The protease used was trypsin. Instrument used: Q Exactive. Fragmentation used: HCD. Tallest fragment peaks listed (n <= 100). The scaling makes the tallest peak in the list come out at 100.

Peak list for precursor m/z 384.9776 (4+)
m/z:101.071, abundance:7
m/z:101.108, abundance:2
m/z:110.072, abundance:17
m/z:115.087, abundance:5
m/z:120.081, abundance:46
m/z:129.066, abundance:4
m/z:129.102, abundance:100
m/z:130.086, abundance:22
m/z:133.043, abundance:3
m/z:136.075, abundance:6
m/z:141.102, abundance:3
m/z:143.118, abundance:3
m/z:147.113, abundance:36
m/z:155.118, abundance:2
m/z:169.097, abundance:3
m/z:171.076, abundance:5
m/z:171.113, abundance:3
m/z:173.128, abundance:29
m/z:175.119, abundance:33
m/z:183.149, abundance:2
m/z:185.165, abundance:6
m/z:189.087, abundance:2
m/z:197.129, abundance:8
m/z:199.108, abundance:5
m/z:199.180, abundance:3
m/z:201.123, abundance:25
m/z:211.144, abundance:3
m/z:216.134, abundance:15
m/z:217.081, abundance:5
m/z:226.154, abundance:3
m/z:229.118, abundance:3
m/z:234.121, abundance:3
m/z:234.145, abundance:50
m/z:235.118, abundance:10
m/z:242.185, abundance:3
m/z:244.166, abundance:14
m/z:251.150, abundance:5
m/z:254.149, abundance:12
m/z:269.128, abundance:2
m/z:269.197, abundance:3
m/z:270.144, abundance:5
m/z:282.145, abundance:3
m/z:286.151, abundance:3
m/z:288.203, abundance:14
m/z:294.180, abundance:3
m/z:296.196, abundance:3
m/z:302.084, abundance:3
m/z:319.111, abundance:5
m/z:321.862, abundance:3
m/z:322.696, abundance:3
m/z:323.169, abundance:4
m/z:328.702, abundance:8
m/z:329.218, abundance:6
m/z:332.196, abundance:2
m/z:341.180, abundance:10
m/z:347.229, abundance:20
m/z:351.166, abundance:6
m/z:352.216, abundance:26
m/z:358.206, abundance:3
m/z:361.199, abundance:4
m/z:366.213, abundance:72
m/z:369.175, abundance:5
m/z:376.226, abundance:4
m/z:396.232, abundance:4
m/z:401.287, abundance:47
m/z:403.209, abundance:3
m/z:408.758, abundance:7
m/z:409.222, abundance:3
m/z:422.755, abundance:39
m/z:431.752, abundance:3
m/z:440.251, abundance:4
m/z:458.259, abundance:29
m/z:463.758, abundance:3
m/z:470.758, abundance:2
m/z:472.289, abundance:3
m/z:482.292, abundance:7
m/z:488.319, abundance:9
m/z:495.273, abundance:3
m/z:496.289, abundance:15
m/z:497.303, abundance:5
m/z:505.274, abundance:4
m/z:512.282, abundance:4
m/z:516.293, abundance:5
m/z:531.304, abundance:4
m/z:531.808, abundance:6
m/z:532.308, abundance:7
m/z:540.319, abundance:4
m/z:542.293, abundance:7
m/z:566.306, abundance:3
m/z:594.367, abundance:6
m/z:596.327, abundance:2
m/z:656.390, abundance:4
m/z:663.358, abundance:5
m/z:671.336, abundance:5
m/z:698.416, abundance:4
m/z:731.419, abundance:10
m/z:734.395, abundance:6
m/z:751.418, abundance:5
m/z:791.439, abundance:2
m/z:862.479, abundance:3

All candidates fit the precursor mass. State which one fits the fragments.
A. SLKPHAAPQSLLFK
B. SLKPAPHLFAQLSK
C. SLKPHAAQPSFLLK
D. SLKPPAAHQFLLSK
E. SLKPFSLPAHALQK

Which one? B, SLKPAPHLFAQLSK. Matched b and y ion counts: 4 for A, 11 for B, 3 for C, 6 for D and 3 for E.

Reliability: 99%
Peak labels: 101.071 immonium Q | 101.108 immonium K | 110.072 immonium H | 120.081 immonium F | 129.102 y1-H2O | 130.086 y1-NH3 | 141.102 internal PA-CO | 147.113 y1 | 169.097 internal PA | 173.128 a2 | 201.123 b2 | 216.134 y2-H2O | 226.154 internal KP | 234.145 y2 | 235.118 internal PH | 242.185 internal LK | 251.150 internal HL | 329.218 b3 | 332.196 internal LFA | 347.229 y3 | 366.213 b7²⁺ | 403.209 internal PAPH | 422.755 b8²⁺ | 458.259 y4-NH3 | 463.758 y8-NH3²⁺ | 495.273 internal PHLF | 496.289 b9²⁺ | 497.303 b5 | 512.282 y9-NH3²⁺ | 516.293 internal PAPHL | 531.808 b10²⁺ | 532.308 b10²⁺ M+1 | 566.306 internal PHLFA | 596.327 y11-NH3²⁺ | 663.358 internal PAPHLF | 731.419 b7